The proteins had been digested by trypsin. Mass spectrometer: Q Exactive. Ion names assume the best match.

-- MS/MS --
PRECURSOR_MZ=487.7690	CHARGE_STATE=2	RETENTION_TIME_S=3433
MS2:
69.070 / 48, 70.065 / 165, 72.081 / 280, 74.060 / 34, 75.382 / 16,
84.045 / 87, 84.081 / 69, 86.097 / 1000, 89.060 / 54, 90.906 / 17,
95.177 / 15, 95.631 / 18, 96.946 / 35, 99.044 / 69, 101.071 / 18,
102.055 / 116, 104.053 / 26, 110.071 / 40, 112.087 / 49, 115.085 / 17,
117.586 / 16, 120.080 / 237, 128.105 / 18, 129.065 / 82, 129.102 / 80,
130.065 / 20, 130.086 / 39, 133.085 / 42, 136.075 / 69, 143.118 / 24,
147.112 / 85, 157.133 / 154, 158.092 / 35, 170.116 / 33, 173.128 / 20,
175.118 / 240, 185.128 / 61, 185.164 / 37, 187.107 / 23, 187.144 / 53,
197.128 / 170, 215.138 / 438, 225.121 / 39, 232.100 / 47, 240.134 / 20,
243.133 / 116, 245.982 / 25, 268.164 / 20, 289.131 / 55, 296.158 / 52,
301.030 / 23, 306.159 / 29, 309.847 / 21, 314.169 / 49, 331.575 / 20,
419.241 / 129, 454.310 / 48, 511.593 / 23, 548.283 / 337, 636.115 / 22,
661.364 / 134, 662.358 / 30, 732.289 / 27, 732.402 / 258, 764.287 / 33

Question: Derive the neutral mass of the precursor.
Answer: Result 973.523 Da; calc: (m/z − 1.00728) × 2.

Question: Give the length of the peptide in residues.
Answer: Its length is 8 residues.

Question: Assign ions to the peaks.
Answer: 84.045 = imm(E-H2O) | 86.097 = imm(L/I) | 102.055 = a1 | 104.053 = imm(M) | 112.087 = imm(R-NH3) | 157.133 = int. IA-CO | 158.092 = y1-NH3 | 175.118 = y1 | 185.128 = int. IA | 215.138 = a2 | 225.121 = b2-H2O | 243.133 = b2 | 289.131 = y2-NH3 | 296.158 = b3-H2O | 306.159 = y2 | 314.169 = b3 | 419.241 = y3 | 548.283 = y4 | 661.364 = y5 | 732.402 = y6

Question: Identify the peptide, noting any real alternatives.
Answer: EIAIELMR - very strong, 99%

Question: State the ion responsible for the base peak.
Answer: The ion imm(L/I) accounts for m/z 86.097: the immonium ion of leucine or isoleucine.

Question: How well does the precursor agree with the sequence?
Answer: Expected m/z 487.7706; deviation -3.3 ppm.

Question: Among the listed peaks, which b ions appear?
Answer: b2 and b3.

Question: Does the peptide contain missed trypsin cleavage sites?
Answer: There are none.